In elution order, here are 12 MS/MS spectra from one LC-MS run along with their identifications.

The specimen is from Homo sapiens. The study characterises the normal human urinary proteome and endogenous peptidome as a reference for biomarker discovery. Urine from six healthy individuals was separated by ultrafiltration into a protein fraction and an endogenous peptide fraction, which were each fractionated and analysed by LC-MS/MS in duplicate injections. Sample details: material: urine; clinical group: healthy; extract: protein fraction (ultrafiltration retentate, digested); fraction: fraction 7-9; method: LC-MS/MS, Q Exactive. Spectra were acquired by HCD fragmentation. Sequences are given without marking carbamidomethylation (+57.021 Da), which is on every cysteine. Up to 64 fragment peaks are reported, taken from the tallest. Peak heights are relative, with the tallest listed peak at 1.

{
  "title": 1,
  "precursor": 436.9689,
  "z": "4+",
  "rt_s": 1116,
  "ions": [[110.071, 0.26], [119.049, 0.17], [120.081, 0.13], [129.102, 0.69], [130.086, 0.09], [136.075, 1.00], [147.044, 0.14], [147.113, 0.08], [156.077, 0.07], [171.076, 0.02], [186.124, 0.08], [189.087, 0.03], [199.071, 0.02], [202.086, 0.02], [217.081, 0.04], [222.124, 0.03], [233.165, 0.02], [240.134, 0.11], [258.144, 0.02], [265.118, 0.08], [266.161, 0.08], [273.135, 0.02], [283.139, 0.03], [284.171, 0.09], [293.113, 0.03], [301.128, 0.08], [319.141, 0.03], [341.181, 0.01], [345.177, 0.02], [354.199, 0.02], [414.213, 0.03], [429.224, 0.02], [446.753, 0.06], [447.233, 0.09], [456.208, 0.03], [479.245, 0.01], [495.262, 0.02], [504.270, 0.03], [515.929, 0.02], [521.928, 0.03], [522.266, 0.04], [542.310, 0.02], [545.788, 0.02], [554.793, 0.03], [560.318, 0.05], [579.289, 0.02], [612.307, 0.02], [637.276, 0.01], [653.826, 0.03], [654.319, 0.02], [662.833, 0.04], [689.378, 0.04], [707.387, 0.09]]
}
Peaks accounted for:
y1	147.113
y2	284.171
y3	447.233
y4	560.318
y5	707.387
y5++	354.199
y7++	446.753
y8++	504.270
y9++	554.793
y10++	612.307
y11++	662.833
b2	293.113
b4	522.266
b5	637.276
b5++	319.141
y1-H2O	129.102
y1-NH3	130.086
y2-H2O	266.161
y3-H2O	429.224
y4-H2O	542.310
y8-H2O++	495.262
y9-H2O++	545.788
y11-H2O++	653.826
y11-NH3++	654.319
a2	265.118
int. GK	186.124
int. TD-CO	189.087
int. TD-H2O	199.071
int. TD	217.081
int. EK-H2O	240.134
int. EK	258.144
int. YH-CO	273.135
int. YH	301.128
int. KTD	345.177
int. LYH	414.213
imm(H)	110.071
imm(F)	120.081
imm(Y)	136.075
Putative peptide: YEKTDTDGKFLYHK (0.99)

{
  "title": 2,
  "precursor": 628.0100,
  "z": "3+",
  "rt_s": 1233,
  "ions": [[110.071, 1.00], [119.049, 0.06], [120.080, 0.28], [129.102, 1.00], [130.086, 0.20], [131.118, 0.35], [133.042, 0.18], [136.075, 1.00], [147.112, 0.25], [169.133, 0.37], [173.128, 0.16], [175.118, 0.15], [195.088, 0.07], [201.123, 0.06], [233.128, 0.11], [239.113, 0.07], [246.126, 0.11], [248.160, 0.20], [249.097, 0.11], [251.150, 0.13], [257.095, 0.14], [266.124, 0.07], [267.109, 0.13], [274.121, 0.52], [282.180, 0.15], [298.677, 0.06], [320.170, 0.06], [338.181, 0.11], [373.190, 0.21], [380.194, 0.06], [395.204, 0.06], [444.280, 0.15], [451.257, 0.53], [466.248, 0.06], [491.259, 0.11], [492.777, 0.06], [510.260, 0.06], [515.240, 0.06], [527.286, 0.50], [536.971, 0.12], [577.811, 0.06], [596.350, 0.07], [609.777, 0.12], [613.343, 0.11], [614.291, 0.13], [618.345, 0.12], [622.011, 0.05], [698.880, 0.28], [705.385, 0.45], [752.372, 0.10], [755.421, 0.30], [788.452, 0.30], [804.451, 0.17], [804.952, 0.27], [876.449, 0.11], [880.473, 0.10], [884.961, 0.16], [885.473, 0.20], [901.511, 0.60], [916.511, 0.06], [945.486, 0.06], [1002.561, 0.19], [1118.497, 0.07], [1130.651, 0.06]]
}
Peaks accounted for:
y1	147.112
y2	248.160
y5	618.345
y6	705.385
y7	804.451
y8	901.511
y8++	451.257
y9	1002.561
y10	1130.651
y12++	698.880
y13++	755.421
y14++	804.952
y14+++	536.971
y15++	884.961
b2	274.121
b3	373.190
b6	752.372
b7	880.473
b8++	491.259
y1-H2O	129.102
y1-NH3	130.086
y9-H2O++	492.777
y15-NH3++	876.449
a2	246.126
p-H2O+++	622.011
int. VT-CO	173.128
int. VT	201.123
int. HE-CO	239.113
int. HE-H2O	249.097
int. LH	251.150
int. HE	267.109
int. LHE	380.194
int. HEK	395.204
imm(H)	110.071
imm(C(cam))	133.042
Putative peptide: LCVLHEKTPVSDRVTK (0.99)

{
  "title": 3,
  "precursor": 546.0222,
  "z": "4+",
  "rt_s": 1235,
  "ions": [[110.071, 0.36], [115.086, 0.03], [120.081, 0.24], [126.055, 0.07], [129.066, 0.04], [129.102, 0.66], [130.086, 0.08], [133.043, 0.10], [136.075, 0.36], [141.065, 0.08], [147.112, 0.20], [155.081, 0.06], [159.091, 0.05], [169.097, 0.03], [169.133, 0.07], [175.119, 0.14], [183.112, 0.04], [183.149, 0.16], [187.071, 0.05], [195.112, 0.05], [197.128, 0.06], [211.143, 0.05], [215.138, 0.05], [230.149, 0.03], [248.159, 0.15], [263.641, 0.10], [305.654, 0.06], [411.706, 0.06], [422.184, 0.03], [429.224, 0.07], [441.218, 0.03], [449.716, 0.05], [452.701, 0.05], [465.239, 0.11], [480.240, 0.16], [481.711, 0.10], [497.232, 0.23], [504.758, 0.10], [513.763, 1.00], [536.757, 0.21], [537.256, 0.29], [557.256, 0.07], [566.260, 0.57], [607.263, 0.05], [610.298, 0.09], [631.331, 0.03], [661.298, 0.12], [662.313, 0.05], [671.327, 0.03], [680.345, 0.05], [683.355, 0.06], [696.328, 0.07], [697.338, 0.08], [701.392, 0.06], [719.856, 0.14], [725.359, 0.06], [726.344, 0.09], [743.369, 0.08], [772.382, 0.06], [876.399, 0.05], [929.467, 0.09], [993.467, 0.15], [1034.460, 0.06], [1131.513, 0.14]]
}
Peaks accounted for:
y1	175.119
y3	441.218
y5	661.298
y7	876.399
y9	1034.460
y10	1131.513
y10++	566.260
y12++	671.327
y13++	719.856
y13+++	480.240
b8	743.369
y10-H2O++	557.256
b8-H2O	725.359
b8-NH3	726.344
b9-H2O++	411.706
imm(H)	110.071
imm(Y)	136.075
Putative peptide: QGKTGAEAPPLPGTSQYGHER (0.90)

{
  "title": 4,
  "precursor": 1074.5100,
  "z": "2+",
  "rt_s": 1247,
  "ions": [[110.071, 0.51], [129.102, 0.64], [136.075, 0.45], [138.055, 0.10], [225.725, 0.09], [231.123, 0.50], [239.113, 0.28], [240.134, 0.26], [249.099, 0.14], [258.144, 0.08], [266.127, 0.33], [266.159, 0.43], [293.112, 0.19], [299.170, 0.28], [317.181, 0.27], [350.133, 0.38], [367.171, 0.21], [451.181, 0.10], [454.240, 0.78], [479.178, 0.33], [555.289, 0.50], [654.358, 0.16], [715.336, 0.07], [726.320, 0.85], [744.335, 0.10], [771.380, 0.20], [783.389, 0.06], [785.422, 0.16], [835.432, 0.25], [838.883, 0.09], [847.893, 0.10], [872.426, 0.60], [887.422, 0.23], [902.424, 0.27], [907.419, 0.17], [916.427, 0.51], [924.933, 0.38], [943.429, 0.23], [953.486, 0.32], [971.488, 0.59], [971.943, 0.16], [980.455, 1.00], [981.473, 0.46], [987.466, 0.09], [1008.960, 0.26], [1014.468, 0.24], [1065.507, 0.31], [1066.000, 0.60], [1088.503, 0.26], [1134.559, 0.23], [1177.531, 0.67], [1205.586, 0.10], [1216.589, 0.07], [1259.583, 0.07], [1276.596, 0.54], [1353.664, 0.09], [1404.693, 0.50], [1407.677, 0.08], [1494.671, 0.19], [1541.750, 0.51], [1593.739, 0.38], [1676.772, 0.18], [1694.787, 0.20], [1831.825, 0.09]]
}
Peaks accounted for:
y3	317.181
y4	454.240
y5	555.289
y6	654.358
y7	783.389
y8	943.429
y9	1014.468
y10	1177.531
y11	1276.596
y12	1404.693
y13	1541.750
y13++	771.380
y14++	835.432
y16++	981.473
b3	350.133
b4	479.178
b6	744.335
b7	872.426
b8	971.488
b9	1134.559
b10	1205.586
b12	1494.671
b13	1593.739
b14	1694.787
b14++	847.893
b15	1831.825
b15++	916.427
b16++	980.455
b17++	1008.960
y3-H2O	299.170
y11-NH3	1259.583
b6-H2O	726.320
b8-H2O	953.486
b14-H2O	1676.772
b14-H2O++	838.883
b15-H2O++	907.419
b16-NH3++	971.943
a4	451.181
p-H2O++	1065.507
p-NH3++	1066.000
int. TH	239.113
int. EK-H2O	240.134
int. EK	258.144
int. HQ	266.127
int. KH	266.159
int. YE	293.112
int. THQ	367.171
imm(H)	110.071
imm(Y)	136.075
Putative peptide: ADYEKHKVYACEVTHQGL (0.99)

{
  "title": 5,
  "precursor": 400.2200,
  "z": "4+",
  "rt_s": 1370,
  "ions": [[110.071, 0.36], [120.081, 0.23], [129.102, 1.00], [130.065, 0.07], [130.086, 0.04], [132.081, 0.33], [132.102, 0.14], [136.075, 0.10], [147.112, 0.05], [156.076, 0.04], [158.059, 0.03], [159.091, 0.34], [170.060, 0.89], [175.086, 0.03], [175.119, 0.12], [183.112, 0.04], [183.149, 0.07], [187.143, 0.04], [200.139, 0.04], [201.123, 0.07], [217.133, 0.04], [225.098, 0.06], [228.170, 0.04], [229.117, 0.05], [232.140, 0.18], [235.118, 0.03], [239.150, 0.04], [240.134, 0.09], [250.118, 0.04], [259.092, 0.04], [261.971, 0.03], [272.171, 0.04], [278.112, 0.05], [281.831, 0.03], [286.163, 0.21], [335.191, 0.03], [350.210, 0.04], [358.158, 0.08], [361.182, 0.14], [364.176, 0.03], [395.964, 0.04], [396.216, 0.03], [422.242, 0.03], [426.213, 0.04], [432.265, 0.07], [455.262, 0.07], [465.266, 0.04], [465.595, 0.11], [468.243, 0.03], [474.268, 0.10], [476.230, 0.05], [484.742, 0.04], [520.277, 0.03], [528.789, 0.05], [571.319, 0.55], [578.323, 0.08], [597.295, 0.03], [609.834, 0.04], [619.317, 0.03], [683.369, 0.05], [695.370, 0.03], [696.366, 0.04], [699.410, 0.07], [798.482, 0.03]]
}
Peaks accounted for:
y1	175.119
y2	232.140
y3	361.182
y4	474.268
y5	571.319
y5++	286.163
y6	699.410
y6++	350.210
y7	798.482
y9++	528.789
y10++	578.323
y8-H2O++	455.262
y9-NH3++	520.277
b3-NH3	426.213
p-NH3++++	395.964
int. VEE	358.158
imm(W)	159.091
p-NH3++++ iso1	396.216
Putative peptide: WQKVEEVKPLEGR (0.90)

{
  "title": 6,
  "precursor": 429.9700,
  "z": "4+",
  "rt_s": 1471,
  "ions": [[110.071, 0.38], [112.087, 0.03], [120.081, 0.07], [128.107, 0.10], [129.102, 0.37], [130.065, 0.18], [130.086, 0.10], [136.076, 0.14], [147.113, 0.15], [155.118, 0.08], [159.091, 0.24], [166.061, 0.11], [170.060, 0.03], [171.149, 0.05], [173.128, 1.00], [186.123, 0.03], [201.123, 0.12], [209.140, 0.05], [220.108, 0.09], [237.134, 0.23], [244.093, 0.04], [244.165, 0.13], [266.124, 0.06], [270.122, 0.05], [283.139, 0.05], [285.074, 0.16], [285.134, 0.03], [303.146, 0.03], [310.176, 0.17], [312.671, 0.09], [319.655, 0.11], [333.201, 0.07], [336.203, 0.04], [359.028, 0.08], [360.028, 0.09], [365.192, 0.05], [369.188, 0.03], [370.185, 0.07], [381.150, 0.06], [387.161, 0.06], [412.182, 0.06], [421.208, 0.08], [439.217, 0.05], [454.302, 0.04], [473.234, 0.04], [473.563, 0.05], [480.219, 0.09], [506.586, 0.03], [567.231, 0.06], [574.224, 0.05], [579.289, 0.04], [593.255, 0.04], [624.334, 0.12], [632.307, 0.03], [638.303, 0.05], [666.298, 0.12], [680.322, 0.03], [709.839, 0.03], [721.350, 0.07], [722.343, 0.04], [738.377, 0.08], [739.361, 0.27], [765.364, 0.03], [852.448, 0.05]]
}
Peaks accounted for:
y1	147.113
y2	310.176
y3	439.217
y5	624.334
y5++	312.671
y6	738.377
y11+++	473.234
b2	201.123
y1-H2O	129.102
y1-NH3	130.086
y3-H2O	421.208
y6-NH3	721.350
y10-NH3++	632.307
a2	173.128
int. GK	186.123
int. VH-CO	209.140
int. VH	237.134
int. QD	244.093
int. HQ	266.124
int. VVH	336.203
int. VHQ	365.192
int. HQD	381.150
int. VHQD	480.219
int. HQDW	567.231
imm(H)	110.071
imm(Y)	136.076
imm(W)	159.091
Putative peptide: TVVHQDWLNGKEYK (0.90)

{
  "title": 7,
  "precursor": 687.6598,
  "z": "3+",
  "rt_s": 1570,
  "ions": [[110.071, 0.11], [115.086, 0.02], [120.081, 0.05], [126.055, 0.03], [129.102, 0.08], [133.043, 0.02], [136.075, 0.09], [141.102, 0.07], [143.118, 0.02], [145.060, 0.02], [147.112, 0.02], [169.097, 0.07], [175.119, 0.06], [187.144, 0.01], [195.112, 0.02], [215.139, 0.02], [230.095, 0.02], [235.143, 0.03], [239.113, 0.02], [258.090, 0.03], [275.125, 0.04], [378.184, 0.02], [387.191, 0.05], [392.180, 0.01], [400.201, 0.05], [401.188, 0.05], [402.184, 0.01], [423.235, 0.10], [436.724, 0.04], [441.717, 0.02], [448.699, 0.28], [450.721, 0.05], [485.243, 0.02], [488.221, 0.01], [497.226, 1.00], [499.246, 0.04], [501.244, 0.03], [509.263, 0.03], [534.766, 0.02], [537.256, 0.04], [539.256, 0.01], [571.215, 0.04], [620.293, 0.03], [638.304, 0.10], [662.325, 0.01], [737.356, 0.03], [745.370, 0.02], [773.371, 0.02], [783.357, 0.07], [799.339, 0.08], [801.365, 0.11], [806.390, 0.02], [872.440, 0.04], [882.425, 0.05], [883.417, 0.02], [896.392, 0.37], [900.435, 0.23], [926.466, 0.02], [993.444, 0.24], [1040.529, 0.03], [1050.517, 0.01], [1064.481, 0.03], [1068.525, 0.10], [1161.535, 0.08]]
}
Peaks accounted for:
y1	175.119
y3	423.235
y6	799.339
y7	896.392
y7++	448.699
y8	993.444
y8++	497.226
y9	1064.481
y10	1161.535
b3	400.201
b4	537.256
b5	638.304
b6	801.365
b6++	401.188
b7	900.435
b7++	450.721
b8++	499.246
b9	1068.525
b9++	534.766
y8-H2O++	488.221
b5-H2O	620.293
b6-H2O	783.357
b6-H2O++	392.180
b7-H2O	882.425
b7-H2O++	441.717
b9-H2O	1050.517
a2	235.143
a4	509.263
a6	773.371
a7	872.440
a9	1040.529
int. PA-CO	141.102
int. PA	169.097
int. PP	195.112
int. PC-CO	230.095
int. HT	239.113
int. PC	258.090
int. HH	275.125
int. HTYV	501.244
int. PPCTD	571.215
imm(H)	110.071
imm(F)	120.081
imm(C(cam))	133.043
imm(Y)	136.075
Putative peptide: YVHHTYVPAPPCTDFTR (0.99)

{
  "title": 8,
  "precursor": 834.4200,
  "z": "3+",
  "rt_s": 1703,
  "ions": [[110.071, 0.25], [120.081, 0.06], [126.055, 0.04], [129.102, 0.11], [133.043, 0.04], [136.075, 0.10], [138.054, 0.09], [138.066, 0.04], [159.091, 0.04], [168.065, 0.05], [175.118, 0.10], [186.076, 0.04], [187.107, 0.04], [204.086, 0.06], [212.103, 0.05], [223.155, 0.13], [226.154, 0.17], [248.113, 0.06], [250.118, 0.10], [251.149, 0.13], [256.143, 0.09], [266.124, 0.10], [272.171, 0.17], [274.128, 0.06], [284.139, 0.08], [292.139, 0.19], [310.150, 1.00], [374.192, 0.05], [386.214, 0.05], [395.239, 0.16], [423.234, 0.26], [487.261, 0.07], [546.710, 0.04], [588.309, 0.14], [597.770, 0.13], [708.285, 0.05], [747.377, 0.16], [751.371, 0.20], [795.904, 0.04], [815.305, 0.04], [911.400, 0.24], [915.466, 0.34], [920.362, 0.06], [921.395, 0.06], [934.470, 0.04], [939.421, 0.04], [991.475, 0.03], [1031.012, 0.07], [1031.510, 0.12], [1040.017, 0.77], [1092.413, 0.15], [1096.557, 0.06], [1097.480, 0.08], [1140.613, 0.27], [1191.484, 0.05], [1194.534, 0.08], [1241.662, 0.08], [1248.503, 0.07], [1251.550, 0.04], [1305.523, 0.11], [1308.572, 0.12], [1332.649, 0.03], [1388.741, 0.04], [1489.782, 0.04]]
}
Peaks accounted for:
y1	175.118
y6	747.377
y6++	374.192
y8	915.466
y10	1140.613
y11	1241.662
y13	1489.782
y17++	934.470
y19++	1040.017
y20++	1096.557
b3	310.150
b4	423.234
y19-H2O++	1031.012
y19-NH3++	1031.510
b3-H2O	292.139
a4	395.239
int. PN	212.103
int. HI-CO	223.155
int. PK	226.154
int. HI	251.149
imm(H)	110.071
imm(F)	120.081
imm(Y)	136.075
Putative peptide: ATHIPNSGSFTFTPKPAPPSYQR (0.90)
Probable second peptide in the scan: NYCRNPDGDVGGPWCYTTNPR (3+, m/z 833.69): y2 272.171, y3 386.214, y4 487.261, y5 588.309, b5 708.285, y6 751.371, y7 911.400, b7 920.362, b9 1092.413, y8 1097.480, b10 1191.484, y9 1194.534, b11 1248.503, y10 1251.550, b12 1305.523, y11 1308.572

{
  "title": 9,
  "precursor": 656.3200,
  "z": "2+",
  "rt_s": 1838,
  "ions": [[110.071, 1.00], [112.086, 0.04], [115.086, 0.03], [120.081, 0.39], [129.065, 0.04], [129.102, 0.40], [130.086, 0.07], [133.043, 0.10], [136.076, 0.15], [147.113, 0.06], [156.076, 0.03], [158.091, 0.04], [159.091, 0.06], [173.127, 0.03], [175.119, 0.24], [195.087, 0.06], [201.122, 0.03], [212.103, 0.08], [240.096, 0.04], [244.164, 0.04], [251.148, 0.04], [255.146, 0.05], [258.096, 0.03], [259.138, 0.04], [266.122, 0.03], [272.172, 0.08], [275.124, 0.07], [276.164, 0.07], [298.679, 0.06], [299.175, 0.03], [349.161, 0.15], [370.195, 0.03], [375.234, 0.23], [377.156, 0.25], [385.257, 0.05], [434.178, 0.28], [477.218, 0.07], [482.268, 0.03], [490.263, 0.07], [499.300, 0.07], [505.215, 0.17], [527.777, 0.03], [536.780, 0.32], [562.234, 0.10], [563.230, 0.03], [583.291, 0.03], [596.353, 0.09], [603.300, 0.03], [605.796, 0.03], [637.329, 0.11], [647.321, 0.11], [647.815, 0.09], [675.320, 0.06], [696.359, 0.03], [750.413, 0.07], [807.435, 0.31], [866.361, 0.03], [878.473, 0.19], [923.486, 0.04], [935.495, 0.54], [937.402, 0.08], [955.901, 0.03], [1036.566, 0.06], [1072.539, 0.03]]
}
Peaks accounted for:
y1	175.119
y2	276.164
y3	375.234
y4	490.263
y5	637.329
y6	750.413
y7	807.435
y8	878.473
y9	935.495
y10++	536.780
b2	240.096
b3	377.156
b4	434.178
b5	505.215
b6	562.234
b7	675.320
y1-NH3	158.091
y2-NH3	259.138
y10-H2O++	527.777
a2	212.103
a3	349.161
a5	477.218
p-H2O++	647.321
p-NH3++	647.815
int. GA	129.065
int. VT-CO	173.127
int. HG	195.087
int. VT	201.122
imm(H)	110.071
imm(R-NH3)	112.086
imm(F)	120.081
Putative peptide: (pyro)-QQHGAGLFDVTR (0.90)

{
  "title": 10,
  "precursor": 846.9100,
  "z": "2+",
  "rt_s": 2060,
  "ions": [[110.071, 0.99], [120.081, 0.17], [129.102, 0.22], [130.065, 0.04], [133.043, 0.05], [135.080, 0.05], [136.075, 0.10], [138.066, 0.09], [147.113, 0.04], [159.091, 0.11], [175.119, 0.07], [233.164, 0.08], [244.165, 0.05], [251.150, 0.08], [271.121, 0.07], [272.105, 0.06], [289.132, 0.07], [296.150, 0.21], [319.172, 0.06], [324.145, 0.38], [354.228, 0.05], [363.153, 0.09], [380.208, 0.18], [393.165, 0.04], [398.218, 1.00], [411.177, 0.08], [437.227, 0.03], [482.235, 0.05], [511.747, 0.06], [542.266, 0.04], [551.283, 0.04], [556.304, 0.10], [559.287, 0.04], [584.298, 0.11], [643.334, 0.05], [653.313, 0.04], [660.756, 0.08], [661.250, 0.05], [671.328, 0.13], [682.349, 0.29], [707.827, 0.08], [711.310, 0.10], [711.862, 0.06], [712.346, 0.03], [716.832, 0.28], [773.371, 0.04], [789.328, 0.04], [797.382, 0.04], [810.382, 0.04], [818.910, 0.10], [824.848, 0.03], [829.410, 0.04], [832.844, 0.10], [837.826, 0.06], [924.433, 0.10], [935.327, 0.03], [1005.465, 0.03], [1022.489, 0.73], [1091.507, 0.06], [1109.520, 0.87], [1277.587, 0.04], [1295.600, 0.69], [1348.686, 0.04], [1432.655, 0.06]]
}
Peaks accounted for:
y1	175.119
y3	319.172
y4	482.235
y6	682.349
y7	797.382
y9	1022.489
y9++	511.747
y10	1109.520
y11	1295.600
y12	1432.655
y12++	716.832
y13++	773.371
b3	398.218
b4	584.298
b5	671.328
y9-NH3	1005.465
y10-H2O	1091.507
y11-H2O	1277.587
b3-H2O	380.208
b5-H2O	653.313
b12-NH3++	707.827
a2	233.164
a4	556.304
a5	643.334
int. LH	251.150
int. HW-CO	296.150
int. HW	324.145
int. HWS-H2O	393.165
int. HWS	411.177
int. LHW	437.227
imm(H)	110.071
imm(F)	120.081
imm(Y)	136.075
imm(W)	159.091
Putative peptide: FLHWSPQDSLYGSR (0.99)

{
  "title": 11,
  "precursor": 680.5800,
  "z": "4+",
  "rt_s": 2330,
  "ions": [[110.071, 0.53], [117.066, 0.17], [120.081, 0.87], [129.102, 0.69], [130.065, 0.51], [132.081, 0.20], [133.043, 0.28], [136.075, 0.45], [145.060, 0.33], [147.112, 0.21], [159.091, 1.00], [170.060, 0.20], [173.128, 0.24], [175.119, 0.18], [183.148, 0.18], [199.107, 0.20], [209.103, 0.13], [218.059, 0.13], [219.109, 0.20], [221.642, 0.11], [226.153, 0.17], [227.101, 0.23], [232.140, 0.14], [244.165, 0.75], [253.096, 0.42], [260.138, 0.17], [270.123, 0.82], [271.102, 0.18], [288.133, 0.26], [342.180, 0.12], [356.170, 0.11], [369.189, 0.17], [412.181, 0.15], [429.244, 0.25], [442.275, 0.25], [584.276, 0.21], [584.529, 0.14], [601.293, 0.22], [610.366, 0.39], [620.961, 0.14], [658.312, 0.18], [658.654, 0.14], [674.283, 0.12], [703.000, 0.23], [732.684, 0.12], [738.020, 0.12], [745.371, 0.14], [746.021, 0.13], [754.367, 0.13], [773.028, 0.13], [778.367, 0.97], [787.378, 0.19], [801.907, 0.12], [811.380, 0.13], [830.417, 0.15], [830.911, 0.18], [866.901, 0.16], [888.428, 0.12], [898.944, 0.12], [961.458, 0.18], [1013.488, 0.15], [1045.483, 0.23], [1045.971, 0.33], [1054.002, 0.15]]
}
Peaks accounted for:
y1	147.112
y2	244.165
y4	429.244
y6	601.293
y14++	830.417
y16++	961.458
y18++	1054.002
y18+++	703.000
y19+++	746.021
y20+++	778.367
b2	288.133
y1-H2O	129.102
y2-H2O	226.153
y18-NH3++	1045.483
b2-H2O	270.123
b3-H2O	369.189
a2	260.138
int. PE-CO	199.107
int. PE	227.101
int. PEGQ	412.181
imm(H)	110.071
imm(F)	120.081
imm(Y)	136.075
imm(W)	159.091
y14++ iso1	830.911
Putative peptide: WTVPEGQFDHFLVQYRN(deam)GDGQPK (0.85)

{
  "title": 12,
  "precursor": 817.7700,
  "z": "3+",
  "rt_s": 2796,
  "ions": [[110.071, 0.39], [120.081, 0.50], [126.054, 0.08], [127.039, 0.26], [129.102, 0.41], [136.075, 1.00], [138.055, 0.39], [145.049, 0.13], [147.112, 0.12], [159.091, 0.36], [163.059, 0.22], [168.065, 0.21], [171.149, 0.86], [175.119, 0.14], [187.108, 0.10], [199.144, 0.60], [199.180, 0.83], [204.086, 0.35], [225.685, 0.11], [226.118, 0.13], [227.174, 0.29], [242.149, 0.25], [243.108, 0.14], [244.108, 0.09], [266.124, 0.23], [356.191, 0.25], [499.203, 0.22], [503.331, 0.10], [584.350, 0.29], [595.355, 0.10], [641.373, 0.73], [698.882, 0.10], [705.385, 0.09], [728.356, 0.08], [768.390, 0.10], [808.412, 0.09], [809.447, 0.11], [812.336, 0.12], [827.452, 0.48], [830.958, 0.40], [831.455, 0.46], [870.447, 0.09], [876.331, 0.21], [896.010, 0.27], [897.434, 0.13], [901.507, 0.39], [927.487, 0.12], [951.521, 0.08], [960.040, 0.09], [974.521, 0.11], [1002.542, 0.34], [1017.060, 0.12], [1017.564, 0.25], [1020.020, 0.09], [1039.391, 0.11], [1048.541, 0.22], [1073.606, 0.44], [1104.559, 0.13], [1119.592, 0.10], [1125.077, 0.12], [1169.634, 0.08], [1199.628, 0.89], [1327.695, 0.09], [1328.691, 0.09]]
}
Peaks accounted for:
y1	175.119
y5	584.350
y6	641.373
y7	827.452
y8	974.521
y10	1199.628
y11	1327.695
y14++	870.447
y16++	1020.020
y17++	1048.541
b2	227.174
a2	199.180
int. GPA	226.118
imm(H)	110.071
imm(F)	120.081
imm(W)	159.091
y11 iso1	1328.691
Putative peptide: LLQGWLFQHQPQFWGPAQIR as its M+1 isotope (0.90)